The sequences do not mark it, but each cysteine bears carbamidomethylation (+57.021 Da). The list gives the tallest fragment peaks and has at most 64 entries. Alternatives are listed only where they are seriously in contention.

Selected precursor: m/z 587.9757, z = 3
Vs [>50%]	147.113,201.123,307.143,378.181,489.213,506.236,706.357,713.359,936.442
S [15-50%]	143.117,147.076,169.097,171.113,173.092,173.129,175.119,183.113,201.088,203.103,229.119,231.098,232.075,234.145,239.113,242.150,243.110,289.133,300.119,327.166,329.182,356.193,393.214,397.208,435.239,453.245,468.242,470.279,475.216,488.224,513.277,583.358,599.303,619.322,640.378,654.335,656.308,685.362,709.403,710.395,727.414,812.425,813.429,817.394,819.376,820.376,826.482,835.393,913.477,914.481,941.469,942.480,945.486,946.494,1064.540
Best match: KVNQIGSVTESLQACK
ID confidence: 0.75
Other possibilities: KVNQIGSVTESIQACK (0.25)
These differ only by I and L, which have the same mass.
Observed mass: 1760.905 Da
Ion assignments (best match):
147.113 → y1+
307.143 → y2+
378.181 → y3+
506.236 → y4+
619.322 → y5+
706.357 → y6+
835.393 → y7+
936.442 → y8+
470.279 → b4+
583.358 → b5+
640.378 → b6+
727.414 → b7+
826.482 → b8+
289.133 → y2-H2O+
489.213 → y4-NH3+
817.394 → y7-H2O+
453.245 → b4-NH3+
709.403 → b7-H2O+
710.395 → b7-NH3+
329.182 → int SLQ
356.193 → int NQI

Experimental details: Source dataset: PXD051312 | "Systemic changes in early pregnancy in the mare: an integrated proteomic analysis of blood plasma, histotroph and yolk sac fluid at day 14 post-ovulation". Sample from Equus caballus. Plasma lysed in Na2CO3 with inhibitors, sonicated, urea/thiourea denatured, reduced (DTT), alkylated (iodoacetamide), Lys-C/trypsin digested, lipids precipitated with formic acid, desalted; processed in batches of 12; LC-MS/MS on Orbitrap (Exactive Plus / Exploris 480). The enzyme used for digestion was trypsin. Precursor fragmentation: HCD.